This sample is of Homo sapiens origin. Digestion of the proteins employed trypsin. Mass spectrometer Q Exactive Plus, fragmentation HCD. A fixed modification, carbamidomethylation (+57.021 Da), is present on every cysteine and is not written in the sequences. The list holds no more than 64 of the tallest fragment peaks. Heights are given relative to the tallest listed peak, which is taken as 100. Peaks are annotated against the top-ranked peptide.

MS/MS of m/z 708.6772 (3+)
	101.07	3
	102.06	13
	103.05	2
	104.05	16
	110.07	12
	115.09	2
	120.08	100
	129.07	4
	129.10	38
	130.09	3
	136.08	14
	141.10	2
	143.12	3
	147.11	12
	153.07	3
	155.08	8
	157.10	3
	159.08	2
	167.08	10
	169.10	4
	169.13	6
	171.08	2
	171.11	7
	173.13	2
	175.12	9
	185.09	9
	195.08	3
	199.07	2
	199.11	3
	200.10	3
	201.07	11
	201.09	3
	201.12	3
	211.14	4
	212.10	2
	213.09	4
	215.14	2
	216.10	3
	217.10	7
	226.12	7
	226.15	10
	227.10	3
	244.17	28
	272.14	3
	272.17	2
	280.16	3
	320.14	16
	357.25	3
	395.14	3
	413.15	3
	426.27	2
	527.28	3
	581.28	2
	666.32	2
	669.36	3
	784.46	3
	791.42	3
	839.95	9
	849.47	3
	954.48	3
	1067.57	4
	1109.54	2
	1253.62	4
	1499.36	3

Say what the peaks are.
Imm-E 102.06
Imm-M 104.05
Imm-F 120.08
y1-H2O+ 129.10
y1-NH3+ 130.09
y1+ 147.11
internal GP 155.08
internal PS-CO 157.10
internal PS-H2O 167.08
internal SL-CO 173.13
internal PS 185.09
internal PE-CO 199.11
internal SL 201.12
internal LP 211.14
b2-H3PO4+ 217.10
y2-H2O+ 226.15
internal PE 227.10
y2+ 244.17
y3+ 357.25
internal PSLK 426.27
y7+ 784.46
y15++ 791.42
y16++ 839.95
y10+ 1067.57
y12+ 1253.62

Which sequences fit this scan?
{"FS(ph)MPSLKGEGPEVDVNLPK": "near certain, 98%"}

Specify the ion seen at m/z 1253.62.
Ion: y12+. m/z: 1253.62. Corresponds to the last 12 residues (GEGPEVDVNLPK), charge 1+.

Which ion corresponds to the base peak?
m/z 120.08 is due to Imm-F, that is, the immonium ion of phenylalanine.